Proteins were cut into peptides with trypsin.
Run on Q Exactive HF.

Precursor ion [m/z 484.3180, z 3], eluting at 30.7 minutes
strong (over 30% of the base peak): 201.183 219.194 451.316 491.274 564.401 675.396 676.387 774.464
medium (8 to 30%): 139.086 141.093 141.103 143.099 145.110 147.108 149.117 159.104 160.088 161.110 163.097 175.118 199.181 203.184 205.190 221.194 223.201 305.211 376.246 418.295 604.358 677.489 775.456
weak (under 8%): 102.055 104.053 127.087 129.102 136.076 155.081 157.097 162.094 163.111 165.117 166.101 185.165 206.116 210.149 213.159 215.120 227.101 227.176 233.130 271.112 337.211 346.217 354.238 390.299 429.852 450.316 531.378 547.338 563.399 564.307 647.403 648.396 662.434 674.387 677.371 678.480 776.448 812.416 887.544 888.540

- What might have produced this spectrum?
  [iTRAQ8plex]-ADLAVLLK[iTRAQ8plex]
Posterior probability: 99%
Alternative assignments: none in contention

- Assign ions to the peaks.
  451.316: y1, 675.396: b4, 564.401: y2, 491.274: b2, 774.464: b5, 604.358: b3, 305.211: tag ion, 677.489: y3, 376.246: b1, 887.544: b6, 647.403: a4